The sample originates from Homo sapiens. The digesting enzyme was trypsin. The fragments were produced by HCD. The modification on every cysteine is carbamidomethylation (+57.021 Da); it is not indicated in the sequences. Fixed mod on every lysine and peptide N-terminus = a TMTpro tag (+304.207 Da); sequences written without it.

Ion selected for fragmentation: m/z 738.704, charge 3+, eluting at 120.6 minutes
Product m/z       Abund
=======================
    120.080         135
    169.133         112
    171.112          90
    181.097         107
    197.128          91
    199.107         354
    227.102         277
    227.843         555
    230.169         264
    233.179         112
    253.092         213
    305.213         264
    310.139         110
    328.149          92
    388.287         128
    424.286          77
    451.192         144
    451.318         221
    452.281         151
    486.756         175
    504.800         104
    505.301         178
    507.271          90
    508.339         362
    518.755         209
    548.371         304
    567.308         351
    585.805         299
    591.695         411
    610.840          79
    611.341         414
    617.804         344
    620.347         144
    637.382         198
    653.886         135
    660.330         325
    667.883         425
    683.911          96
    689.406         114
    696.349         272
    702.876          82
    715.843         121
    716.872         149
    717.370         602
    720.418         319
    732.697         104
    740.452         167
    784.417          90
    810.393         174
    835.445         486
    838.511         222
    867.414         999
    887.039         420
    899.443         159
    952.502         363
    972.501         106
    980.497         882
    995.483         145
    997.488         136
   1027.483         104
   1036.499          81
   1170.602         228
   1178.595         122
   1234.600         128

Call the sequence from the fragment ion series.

For the precursor at m/z 738.704 in charge state 3+, the neutral mass is 2213.090 Da.

y series, read from the C-terminus, starting from water plus a proton (19.018):
y1 451.318: +432.300 = K(+304.21)
y2 508.339: +57.021 = G
y3 637.382: +129.043 = E
y4 784.417: +147.035 = M(+15.99)
y5 899.443: +115.026 = D
y6 1036.499: +137.056 = H
y8 1234.600: +198.101 = maybe P + T; order not shown
What is left from the last y ion to MH+: 979.50 = a gap that this step does not resolve

b series, reading in from the N-terminus, initial value a proton (1.007):
b1 452.281: +451.274 = F with the terminal +304.21
b2 567.308: +115.027 = D
b3 696.349: +129.041 = E
b4 810.393: +114.044 = N
b5 867.414: +57.021 = G
b6 980.497: +113.083 = L/I
b8 1178.595: +198.098 = maybe P + T; order not shown

That gives FDENGL{198.098}HDM[Oxidation]EGK; these steps do not settle the rest. Read L as L or I.

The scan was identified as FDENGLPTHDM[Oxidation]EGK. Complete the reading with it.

198.098 = PT (calculated 198.100)
Peptide mass: 2213.092 Da (calculated).

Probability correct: 99%
Assignments:
120.08 immonium F
305.21 tag ion
424.29 a1
451.19 int. PTHD
451.32 y1
452.28 b1
486.76 y6-CH4SO++
508.34 y2
518.76 y6++
567.31 b2
585.81 y8-CH4SO++
617.80 y8++
637.38 y3
696.35 b3
715.84 b10++
717.37 prec-CH4SO+++
720.42 y4-CH4SO
732.70 prec-H2O+++
784.42 y4
810.39 b4
835.45 y5-CH4SO
867.41 b5
899.44 y5
952.50 a6
972.50 y6-CH4SO
980.50 b6
1036.50 y6
1170.60 y8-CH4SO
1178.60 b8
1234.60 y8